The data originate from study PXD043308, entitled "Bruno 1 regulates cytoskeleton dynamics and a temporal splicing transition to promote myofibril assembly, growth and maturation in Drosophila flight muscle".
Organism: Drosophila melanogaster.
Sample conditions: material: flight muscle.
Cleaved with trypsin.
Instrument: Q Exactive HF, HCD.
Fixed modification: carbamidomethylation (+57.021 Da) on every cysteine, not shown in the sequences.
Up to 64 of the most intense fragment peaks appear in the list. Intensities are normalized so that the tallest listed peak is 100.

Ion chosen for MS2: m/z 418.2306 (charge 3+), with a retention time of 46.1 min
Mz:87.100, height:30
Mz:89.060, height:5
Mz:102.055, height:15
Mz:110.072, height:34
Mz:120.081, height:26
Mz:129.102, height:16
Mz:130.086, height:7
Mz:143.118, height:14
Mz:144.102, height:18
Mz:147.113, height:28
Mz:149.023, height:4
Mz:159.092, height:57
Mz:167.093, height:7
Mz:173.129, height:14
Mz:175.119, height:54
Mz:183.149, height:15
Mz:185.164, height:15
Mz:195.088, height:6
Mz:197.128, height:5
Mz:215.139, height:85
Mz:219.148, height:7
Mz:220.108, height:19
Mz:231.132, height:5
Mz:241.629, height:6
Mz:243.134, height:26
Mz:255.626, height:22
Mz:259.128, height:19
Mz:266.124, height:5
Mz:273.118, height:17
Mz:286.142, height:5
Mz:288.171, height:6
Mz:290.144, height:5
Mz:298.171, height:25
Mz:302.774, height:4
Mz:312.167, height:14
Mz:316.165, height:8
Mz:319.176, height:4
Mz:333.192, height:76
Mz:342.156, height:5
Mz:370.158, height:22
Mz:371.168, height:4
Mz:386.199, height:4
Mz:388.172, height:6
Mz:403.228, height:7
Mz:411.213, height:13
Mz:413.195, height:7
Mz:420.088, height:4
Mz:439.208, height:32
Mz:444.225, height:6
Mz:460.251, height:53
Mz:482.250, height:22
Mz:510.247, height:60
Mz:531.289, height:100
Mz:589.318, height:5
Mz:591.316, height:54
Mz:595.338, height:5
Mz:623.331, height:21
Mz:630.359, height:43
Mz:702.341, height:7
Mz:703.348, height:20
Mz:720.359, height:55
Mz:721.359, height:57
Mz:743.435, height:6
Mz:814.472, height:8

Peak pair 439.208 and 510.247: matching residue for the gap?
Gap 71.039: alanine (A), residue mass 71.037.

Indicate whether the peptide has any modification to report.
No, nothing to report.

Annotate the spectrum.
110.072 is imm H | 120.081 is imm F | 175.119 is y1 | 220.108 is b4^2+ | 255.626 is b5^2+ | 266.124 is internal GHA | 273.118 is y2-NH3 | 286.142 is internal GID | 290.144 is y2 | 312.167 is b6^2+ | 342.156 is internal FGH | 386.199 is y3-NH3 | 403.228 is y3 | 411.213 is a4 | 413.195 is internal FGHA | 439.208 is b4 | 460.251 is y4 | 482.250 is a5 | 510.247 is b5 | 531.289 is y5 | 595.338 is a6 | 623.331 is b6 | 630.359 is y6 | 743.435 is y7 | 814.472 is y8

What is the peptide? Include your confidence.
PFGHALVAGIDR (0.99)

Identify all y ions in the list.
y1, y2, y3, y4, y5, y6, y7 and y8.